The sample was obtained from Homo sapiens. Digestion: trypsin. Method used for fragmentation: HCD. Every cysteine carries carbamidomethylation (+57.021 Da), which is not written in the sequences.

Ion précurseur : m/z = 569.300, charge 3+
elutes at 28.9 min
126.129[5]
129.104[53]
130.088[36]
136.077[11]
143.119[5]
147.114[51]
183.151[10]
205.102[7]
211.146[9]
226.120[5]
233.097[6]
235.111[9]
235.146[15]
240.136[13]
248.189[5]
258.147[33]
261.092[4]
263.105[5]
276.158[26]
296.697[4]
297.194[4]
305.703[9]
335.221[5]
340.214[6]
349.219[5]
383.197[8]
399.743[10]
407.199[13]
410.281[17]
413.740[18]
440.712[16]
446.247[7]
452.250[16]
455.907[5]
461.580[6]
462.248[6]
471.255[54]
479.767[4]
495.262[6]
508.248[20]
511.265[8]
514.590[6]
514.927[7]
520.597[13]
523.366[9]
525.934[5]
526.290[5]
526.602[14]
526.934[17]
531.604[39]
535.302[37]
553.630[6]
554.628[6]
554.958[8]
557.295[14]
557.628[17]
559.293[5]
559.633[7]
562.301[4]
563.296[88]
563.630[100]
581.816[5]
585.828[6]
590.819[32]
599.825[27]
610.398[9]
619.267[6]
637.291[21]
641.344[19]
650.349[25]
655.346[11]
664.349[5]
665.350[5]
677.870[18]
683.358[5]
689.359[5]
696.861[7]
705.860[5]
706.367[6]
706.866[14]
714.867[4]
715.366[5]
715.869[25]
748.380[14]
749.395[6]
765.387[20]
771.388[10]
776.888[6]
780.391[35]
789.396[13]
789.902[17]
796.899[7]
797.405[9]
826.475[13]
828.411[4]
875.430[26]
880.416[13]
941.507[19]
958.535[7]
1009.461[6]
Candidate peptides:
* [Acetyl]-SYNETKIKFDKYK [less likely]
Peak assignments: {"129.104": "y1-H2O", "130.088": "y1-NH3", "136.077": "imm(Y)", "147.114": "y1", "563.296": "precursor-H2O 3+", "563.630": "precursor-NH3 3+", "771.388": "b12-H2O 2+", "780.391": "b12 2+"}